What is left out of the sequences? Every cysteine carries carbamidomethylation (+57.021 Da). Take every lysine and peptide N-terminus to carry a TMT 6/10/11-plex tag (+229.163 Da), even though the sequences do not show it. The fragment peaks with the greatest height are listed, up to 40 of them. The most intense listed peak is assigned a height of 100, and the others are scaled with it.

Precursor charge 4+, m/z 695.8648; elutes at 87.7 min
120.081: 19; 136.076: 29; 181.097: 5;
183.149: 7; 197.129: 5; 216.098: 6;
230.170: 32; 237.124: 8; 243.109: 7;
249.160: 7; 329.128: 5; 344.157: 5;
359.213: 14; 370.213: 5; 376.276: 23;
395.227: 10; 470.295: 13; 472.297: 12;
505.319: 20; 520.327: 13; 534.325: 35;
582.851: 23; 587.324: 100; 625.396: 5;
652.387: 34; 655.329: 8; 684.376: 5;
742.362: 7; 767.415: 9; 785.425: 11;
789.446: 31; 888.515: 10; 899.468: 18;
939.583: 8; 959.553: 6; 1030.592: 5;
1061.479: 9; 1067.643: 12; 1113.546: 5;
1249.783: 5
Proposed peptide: ELDPTNMTYITNQAAVHFEK
Reliability: near certain
Molecular formula: C118[13C]8H196N28[15N]2O38S
Calculated monoisotopic mass: 2779.4257 Da
Precursor error: +1.6 ppm
Bonds covered: 13 of 19
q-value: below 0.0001
Organism: Mus musculus
Residues the ladder does not order: M7-Q13
Fragment matches:
| m/z | ion |
|---|---|
| 376.276 | y1 |
| 505.319 | y2 |
| 652.387 | y3 |
| 789.446 | y4 |
| 395.227 | y4++ |
| 888.515 | y5 |
| 959.553 | y6 |
| 1030.592 | y7 |
| 359.213 | b1 |
| 472.297 | b2 |
| 587.324 | b3 |
| 684.376 | b4 |
| 785.425 | b5 |
| 899.468 | b6 |
| 767.415 | b5-H2O |
| 1113.546 | b8-H2O |
| 216.098 | int TN |
| 243.109 | int NQ |
| 344.157 | int TNQ |
| 120.081 | imm. F |
| 136.076 | imm. Y |
| 230.170 | cleaved tag |

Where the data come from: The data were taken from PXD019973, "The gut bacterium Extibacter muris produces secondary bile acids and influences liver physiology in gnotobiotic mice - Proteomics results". The sample derives from Mus musculus. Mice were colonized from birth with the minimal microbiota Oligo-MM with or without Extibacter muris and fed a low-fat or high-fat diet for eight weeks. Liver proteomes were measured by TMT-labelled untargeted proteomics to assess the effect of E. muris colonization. Digestion enzyme: trypsin. Recorded on Q Exactive HF.